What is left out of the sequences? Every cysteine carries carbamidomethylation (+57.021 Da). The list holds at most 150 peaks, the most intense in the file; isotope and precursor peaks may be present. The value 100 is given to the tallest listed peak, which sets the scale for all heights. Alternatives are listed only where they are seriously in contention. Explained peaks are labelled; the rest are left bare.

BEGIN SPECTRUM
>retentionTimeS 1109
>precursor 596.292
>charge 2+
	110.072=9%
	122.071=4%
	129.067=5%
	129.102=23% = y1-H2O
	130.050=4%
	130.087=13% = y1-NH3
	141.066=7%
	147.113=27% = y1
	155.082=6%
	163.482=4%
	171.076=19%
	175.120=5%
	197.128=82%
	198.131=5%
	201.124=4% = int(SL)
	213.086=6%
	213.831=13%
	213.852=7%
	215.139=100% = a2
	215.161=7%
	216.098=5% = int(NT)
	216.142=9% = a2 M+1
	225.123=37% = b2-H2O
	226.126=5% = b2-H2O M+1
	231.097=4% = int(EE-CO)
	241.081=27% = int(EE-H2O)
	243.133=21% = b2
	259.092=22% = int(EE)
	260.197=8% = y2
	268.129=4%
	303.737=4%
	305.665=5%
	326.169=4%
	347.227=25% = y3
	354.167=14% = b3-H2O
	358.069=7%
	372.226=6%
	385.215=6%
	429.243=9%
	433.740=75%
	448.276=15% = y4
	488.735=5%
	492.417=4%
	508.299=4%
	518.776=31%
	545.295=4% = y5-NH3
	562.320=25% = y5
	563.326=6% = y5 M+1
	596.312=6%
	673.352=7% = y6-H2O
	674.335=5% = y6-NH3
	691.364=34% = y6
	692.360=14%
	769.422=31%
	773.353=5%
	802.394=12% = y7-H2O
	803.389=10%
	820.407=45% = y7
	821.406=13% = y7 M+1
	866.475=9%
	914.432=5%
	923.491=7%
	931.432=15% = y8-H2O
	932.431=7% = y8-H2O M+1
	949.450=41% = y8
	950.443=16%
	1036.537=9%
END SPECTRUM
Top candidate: ELEEENTSLK - 99%
PTMs: none; Chemical formula: C49H82N12O22; Calculated mass: 1190.5667 Da; Explained intensity: 56%; Bond coverage: 8 of 9; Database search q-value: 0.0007; Organism: Homo sapiens

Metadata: organism=Homo sapiens. The sample: material: nuclear extract; genotype: doxycycline-inducible 3xFlag-VCX3A; extract: anti-Flag immunoprecipitate. The digest was prepared with trypsin. These are HCD spectra acquired on Q Exactive HF.